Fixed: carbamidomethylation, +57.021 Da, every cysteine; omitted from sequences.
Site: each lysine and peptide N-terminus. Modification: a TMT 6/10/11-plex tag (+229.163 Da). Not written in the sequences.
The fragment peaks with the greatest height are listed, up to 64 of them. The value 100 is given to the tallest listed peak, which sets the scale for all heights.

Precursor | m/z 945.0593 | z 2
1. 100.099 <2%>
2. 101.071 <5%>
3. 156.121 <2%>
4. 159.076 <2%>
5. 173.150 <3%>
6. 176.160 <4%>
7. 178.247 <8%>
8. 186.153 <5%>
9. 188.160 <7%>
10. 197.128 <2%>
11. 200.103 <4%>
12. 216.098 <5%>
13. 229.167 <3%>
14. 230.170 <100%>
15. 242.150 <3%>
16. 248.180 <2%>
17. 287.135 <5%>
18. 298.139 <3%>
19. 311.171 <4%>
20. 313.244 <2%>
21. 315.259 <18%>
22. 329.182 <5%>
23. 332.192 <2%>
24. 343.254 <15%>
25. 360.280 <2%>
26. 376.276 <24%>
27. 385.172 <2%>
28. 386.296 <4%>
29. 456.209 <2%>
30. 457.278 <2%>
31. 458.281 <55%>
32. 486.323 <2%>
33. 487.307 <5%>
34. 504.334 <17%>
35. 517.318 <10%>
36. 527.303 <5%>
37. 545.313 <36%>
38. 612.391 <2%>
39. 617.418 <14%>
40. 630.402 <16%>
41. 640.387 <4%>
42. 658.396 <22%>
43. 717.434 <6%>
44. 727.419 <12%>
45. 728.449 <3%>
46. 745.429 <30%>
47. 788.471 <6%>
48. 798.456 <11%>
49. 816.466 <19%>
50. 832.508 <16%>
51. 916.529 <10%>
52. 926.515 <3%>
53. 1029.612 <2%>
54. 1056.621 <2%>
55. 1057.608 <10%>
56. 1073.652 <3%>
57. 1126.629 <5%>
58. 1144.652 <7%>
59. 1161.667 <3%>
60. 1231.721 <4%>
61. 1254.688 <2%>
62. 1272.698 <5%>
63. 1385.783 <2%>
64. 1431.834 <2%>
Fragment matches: 101.071 is imm(Q); 159.076 is int. SA; 200.103 is int. AQ; 216.098 is int. SQ; 230.170 is cleaved tag; 242.150 is int. QL; 287.135 is int. SAQ; 311.171 is int. QLS-H2O; 315.259 is a1; 329.182 is int. QLS; 343.254 is b1; 376.276 is y1; 458.281 is b2; 486.323 is y2-H2O; 487.307 is y2-NH3; 504.334 is y2; 517.318 is a3; 527.303 is b3-H2O; 545.313 is b3; 617.418 is y3; 630.402 is a4; 640.387 is b4-H2O; 658.396 is b4; 717.434 is a5; 727.419 is b5-H2O; 728.449 is y4-NH3; 745.429 is b5; 788.471 is a6; 798.456 is b6-H2O; 816.466 is b6; 832.508 is y5; 926.515 is b7-H2O; 1029.612 is a8; 1056.621 is y7-NH3; 1057.608 is b8; 1073.652 is y7; 1126.629 is b9-H2O; 1231.721 is y9; 1254.688 is b10-H2O; 1272.698 is b10; 1385.783 is b11; 1431.834 is y11
Candidate peptides:
1. IDSLSAQLSQLQK: near certain, 99%
PTMs: only the fixed ones
Error: +0.3 ppm
Cleavages seen: 10 of 12
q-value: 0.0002
Taxon: Homo sapiens

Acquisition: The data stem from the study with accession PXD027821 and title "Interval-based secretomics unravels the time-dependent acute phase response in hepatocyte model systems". The sample was sourced from Homo sapiens. Recorded for this sample: material: secretome (cell culture supernatant). The enzyme used for digestion was trypsin. MS/MS acquired on Q Exactive.